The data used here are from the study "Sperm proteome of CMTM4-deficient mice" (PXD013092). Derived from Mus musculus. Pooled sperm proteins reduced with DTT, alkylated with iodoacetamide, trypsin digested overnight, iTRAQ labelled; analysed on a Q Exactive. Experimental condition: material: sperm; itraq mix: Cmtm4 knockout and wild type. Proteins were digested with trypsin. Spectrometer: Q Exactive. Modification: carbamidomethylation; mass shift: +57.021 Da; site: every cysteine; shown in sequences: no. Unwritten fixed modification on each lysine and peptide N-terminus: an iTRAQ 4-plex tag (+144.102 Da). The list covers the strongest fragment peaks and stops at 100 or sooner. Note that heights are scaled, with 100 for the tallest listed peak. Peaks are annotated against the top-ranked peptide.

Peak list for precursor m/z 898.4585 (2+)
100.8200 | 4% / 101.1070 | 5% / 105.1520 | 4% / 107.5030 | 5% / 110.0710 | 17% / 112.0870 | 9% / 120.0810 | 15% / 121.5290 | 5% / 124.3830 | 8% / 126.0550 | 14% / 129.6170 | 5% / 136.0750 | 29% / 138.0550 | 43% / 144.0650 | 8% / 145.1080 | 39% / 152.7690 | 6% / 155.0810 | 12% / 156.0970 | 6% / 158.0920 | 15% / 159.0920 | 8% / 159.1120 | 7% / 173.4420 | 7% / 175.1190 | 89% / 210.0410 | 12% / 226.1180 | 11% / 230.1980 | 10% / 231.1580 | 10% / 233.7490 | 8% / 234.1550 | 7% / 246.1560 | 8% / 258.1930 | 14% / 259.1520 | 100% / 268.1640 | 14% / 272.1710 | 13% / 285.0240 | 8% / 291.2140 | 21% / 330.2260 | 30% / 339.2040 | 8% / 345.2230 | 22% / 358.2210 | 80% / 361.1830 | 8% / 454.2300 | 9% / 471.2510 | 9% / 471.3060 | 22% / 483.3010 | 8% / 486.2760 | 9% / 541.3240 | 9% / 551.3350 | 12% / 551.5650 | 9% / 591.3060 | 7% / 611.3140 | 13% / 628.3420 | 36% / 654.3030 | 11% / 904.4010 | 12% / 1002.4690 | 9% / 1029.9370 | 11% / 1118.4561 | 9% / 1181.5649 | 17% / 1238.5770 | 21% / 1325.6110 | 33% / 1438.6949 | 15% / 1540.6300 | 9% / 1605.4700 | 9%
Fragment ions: 112.0870 = immonium R-NH3, 136.0750 = immonium Y, 145.1080 = cleaved tag, 155.0810 = internal PG, 158.0920 = y1-NH3, 175.1190 = y1, 231.1580 = a1, 259.1520 = b1, 268.1640 = internal PGI, 330.2260 = a2, 339.2040 = internal PGIA, 358.2210 = b2, 361.1830 = y3, 454.2300 = internal PGIAD, 471.3060 = b3, 611.3140 = y6-NH3, 628.3420 = y6, 654.3030 = y13-H2O++, 1181.5649 = y11, 1238.5770 = y12, 1325.6110 = y13, 1438.6949 = y14
Best candidate: NVLSGGTTMYPGIADR
Match confidence: 99%
PTMs: only the fixed ones
Theoretical neutral mass: 1794.9056 Da
Error: -1.8 ppm
Explained intensity: 60%
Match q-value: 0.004
Measured neutral mass: 1794.902 Da
Peptide ends: one end was not made by the enzyme